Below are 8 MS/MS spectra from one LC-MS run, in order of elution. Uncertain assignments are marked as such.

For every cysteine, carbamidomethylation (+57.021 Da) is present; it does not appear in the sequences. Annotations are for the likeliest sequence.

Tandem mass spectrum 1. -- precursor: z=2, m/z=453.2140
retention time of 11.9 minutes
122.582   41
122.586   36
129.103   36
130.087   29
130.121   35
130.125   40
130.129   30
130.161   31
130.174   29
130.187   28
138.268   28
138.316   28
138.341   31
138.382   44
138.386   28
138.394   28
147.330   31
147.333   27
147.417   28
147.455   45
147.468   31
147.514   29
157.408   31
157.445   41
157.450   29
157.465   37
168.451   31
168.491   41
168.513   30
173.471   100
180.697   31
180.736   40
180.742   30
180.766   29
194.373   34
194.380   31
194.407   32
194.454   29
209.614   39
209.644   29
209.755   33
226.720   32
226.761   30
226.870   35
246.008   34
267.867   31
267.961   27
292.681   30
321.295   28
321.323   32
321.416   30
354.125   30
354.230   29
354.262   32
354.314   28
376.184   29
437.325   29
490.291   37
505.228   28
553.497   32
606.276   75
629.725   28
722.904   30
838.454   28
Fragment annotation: y3 +NDK at 376.184 | y4 +E at 505.228 | y5 +T at 606.276 | y1-H2O at 129.103 | y1-NH3 at 130.087
Putative peptide: EGLTENDK
How sure: 0.70

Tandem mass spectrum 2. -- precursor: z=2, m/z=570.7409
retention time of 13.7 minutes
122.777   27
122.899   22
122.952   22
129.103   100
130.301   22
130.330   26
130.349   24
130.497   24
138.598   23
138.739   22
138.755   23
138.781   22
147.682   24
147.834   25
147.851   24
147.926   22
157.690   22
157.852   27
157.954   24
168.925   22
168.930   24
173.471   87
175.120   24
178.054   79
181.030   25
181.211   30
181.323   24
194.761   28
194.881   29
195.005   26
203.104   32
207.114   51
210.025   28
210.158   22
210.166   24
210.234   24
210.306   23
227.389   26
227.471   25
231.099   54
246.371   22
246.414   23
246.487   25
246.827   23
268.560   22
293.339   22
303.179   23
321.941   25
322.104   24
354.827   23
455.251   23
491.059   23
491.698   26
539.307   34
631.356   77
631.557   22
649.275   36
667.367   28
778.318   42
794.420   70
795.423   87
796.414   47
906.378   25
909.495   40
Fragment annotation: y1 +R at 175.120 | y5 at 649.275 | y6 +E at 778.318 | y7 +Q at 906.378 | a2 at 207.114
Putative peptide: SFQEACENR
How sure: 0.70

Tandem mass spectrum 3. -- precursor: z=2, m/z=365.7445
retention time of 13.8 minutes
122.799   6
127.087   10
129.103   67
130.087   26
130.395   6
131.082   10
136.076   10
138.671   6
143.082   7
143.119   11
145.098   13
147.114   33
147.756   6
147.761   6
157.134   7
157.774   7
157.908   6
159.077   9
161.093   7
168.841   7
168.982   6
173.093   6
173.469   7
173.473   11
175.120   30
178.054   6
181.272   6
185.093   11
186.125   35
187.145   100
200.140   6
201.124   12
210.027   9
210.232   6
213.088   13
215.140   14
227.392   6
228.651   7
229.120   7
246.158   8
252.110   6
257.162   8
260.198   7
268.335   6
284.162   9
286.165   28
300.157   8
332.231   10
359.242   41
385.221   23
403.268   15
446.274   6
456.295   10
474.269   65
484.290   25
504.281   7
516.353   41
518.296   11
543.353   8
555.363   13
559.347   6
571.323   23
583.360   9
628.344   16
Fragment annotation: y1 +K at 147.114 | y3 +GK at 332.231 | y4 +A at 403.268 | y5 +L at 516.353 | b2 +TI at 215.140 | y1-H2O at 129.103 | y1-NH3 at 130.087 | a2 at 187.145 | internal AGK at 257.162
Putative peptide: TILAGKK
How sure: 0.60
Probably co-isolated: TGPDLAR (2+, m/z 365.20): b2 at 159.077 | y1 at 175.120 | y2 at 246.158 | y3 at 359.242 | y4 at 474.269 | y5 at 571.323 | y6 at 628.344

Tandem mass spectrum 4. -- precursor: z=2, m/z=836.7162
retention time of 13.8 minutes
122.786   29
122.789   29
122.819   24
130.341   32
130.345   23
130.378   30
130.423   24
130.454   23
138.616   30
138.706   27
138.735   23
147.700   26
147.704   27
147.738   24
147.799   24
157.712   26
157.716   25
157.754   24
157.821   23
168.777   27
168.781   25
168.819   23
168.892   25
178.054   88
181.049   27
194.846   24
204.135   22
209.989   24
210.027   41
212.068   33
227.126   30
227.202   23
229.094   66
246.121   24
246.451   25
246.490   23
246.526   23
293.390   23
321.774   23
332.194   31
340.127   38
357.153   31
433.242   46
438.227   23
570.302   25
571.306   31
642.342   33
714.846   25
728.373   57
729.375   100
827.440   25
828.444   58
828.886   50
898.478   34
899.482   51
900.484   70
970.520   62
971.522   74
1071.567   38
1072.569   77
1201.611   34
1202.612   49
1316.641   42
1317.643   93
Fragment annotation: nothing assigned
Putative peptide: no reliable match
Part of the spectrum fits: NNQDETAAVSAHTGAGK (2+, m/z 835.89): y2 at 204.135 | b2 at 229.094 | y4 at 332.194 | b3 at 357.153 | y5 at 433.242 | y6 at 570.302 | y8 at 728.373 | y9 at 827.440 | y10 at 898.478

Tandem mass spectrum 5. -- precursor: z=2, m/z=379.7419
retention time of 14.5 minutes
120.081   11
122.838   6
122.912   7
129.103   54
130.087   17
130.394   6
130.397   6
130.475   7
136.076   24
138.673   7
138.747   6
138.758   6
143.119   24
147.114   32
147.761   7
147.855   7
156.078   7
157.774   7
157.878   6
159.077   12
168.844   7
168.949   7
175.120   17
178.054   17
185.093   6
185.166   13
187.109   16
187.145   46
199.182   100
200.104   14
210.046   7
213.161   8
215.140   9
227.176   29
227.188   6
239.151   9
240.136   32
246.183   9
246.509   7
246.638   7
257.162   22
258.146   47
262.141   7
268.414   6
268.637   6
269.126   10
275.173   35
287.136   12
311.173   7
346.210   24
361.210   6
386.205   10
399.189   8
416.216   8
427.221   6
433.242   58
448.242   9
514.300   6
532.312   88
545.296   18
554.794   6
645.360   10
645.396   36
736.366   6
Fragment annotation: y1 +K at 147.114 | y2 +Q at 275.173 | y3 +A at 346.210 | y4 +S at 433.242 | y5 +V at 532.312 | y6 +L at 645.396 | b2 +IL at 227.176 | y1-H2O at 129.103 | y1-NH3 at 130.087 | y2-H2O at 257.162 | y2-NH3 at 258.146 | y4-NH3 at 416.216 | y5-H2O at 514.300 | a2 at 199.182 | internal SA at 159.077 | internal LV-CO at 185.166 | internal VS at 187.109 | internal AQ at 200.104 | internal LV at 213.161 | internal SAQ-H2O at 269.126 | internal SAQ at 287.136 | internal VSAQ at 386.205
Putative peptide: ILVSAQK
How sure: 0.98

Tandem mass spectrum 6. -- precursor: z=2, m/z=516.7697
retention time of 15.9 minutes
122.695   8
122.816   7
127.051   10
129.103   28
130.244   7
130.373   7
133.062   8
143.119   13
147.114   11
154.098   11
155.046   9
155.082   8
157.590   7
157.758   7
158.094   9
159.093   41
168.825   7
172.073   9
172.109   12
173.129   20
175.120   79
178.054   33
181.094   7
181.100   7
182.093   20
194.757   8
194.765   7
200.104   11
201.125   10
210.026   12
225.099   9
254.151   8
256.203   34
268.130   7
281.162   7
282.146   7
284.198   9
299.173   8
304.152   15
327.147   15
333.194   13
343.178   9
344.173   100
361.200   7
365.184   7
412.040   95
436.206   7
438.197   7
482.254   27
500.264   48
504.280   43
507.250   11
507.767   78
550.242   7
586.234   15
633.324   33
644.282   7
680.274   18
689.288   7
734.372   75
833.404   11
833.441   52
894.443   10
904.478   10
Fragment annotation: y1 +R at 175.120 | y4 +SLE at 504.280 | y5 +E at 633.324 | y6 +T at 734.372 | y7 +V at 833.441 | y8 +A at 904.478 | b2 +QA at 200.104 | b3 +V at 299.173 | y1-NH3 at 158.094 | b2-H2O at 182.093 | b3-H2O at 281.162 | b3-NH3 at 282.146 | a2 at 172.109 | p-H2O(2+) at 507.767
Putative peptide: QAVTESLER
How sure: 0.98

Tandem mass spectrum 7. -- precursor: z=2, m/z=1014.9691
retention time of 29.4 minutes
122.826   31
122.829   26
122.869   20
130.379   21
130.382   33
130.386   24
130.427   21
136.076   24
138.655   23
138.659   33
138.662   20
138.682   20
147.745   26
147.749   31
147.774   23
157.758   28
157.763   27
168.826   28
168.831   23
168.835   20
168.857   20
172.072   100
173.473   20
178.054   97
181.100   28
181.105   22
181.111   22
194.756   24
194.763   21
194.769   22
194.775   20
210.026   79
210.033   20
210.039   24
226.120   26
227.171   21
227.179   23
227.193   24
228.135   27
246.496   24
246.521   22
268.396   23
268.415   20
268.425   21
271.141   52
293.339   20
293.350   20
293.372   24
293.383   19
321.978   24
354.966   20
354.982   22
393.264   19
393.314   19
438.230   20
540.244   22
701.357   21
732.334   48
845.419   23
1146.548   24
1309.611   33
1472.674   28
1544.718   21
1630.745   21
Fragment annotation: nothing assigned
Putative peptide: unidentified

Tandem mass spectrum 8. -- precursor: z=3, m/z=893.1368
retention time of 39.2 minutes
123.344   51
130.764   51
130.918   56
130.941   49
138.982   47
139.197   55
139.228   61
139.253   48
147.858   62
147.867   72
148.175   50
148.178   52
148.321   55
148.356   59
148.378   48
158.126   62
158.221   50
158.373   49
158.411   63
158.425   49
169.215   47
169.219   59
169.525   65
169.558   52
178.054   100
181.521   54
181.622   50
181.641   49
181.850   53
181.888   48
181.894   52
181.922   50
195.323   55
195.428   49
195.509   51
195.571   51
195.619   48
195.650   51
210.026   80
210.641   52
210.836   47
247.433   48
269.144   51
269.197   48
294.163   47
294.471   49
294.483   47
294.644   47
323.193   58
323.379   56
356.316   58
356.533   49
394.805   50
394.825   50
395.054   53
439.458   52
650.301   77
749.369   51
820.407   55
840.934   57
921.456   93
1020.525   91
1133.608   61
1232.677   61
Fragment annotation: y6 at 650.301 | y7 +V at 749.369 | y8 +A at 820.407 | y9 +T at 921.456 | y10 +V at 1020.525 | y11 +L at 1133.608 | y12 +V at 1232.677
Putative peptide: QADGAVLVQYGETIVLVTAVSASEEK
How sure: 0.90

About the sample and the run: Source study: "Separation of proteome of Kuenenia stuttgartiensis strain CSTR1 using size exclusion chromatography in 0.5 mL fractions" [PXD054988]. Origin (species): Candidatus Kuenenia stuttgartensis. French press lysis, SEC (Superdex 200, 100 mM ammonium bicarbonate), GAPDH internal standard, DTT/IAA, trypsin digestion, C18 desalting, nano-LC-MS/MS on Orbitrap Fusion, 60 min gradient. Sample conditions: run type: fraction series; strain: CSTR1; material: cell extract; extract: size exclusion fraction F4 (0.5 mL); fraction: F4. The proteins were cleaved with trypsin. The measurements used Orbitrap Fusion as the mass spectrometer and HCD for fragmentation.